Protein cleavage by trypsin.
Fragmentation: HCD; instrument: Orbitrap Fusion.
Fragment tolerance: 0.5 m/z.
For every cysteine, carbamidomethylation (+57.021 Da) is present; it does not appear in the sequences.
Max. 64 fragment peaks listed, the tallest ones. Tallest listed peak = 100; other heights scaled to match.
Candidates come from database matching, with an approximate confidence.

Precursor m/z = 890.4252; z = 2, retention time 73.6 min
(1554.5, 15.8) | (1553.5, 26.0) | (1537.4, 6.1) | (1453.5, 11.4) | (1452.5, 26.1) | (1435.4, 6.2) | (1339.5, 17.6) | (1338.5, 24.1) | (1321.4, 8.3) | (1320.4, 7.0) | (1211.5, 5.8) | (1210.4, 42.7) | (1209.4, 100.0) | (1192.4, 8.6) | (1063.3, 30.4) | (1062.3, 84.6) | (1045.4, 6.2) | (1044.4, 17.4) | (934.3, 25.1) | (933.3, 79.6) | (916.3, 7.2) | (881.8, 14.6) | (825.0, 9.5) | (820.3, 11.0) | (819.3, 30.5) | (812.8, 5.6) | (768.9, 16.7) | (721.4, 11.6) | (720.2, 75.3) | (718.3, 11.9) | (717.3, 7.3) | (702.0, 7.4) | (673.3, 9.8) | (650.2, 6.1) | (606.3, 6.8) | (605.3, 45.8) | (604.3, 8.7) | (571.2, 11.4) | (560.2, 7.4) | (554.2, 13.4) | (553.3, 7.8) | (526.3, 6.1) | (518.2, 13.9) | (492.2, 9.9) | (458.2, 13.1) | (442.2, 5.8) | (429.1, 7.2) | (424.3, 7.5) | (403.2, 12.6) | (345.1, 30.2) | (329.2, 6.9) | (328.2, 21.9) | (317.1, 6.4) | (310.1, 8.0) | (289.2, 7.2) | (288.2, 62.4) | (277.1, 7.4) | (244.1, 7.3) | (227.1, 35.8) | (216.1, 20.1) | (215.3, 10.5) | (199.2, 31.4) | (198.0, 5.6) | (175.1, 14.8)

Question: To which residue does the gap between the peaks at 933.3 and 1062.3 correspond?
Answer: A gap of 129.0 fits glutamate (E), residue mass 129.0.

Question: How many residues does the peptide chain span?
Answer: Its length is 15 residues.

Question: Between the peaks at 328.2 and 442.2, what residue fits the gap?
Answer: The gap is 114.0, which matches asparagine (N), residue mass 114.0.

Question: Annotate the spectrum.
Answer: 175.1 y1+ +R, 288.2 y2+ +L, 403.2 y3+ +D, 518.2 y4+ +D, 605.3 y5+ +S, 720.2 y6+ +D, 819.3 y7+ +V, 933.3 y8+ +N, 1062.3 y9+ +E, 1209.4 y10+ +F, 1338.5 y11+ +E, 1452.5 y12+ +N, 1553.5 y13+ +T, 227.1 b2+ +LL, 328.2 b3+ +T, 442.2 b4+ +N, 571.2 b5+ +E, 718.3 b6+ +F, 916.3 y8-NH3+, 458.2 y8-H2O++, 1044.4 y9-H2O+, 1192.4 y10-NH3+, 1320.4 y11-H2O+, 1321.4 y11-NH3+, 825.0 y14-H2O++, 310.1 b3-H2O+, 424.3 b4-H2O+, 553.3 b5-H2O+, 554.2 b5-NH3+, 199.2 a2+, 606.3 y5+ iso1, 721.4 y6+ iso1, 820.3 y7+ iso1, 934.3 y8+ iso1, 1063.3 y9+ iso1, 1210.4 y10+ iso1, 1339.5 y11+ iso1, 1453.5 y12+ iso1, 1554.5 y13+ iso1

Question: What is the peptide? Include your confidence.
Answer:
1. LLTNEFENVDSDDLR | high

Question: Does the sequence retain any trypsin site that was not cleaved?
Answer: No, none.

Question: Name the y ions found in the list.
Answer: y1, y2, y3, y4, y5, y6, y7, y8, y9, y10, y11, y12 and y13.

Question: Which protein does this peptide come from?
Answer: Alanine--tRNA ligase (alaS, D6GRR3), residues 777 to 791.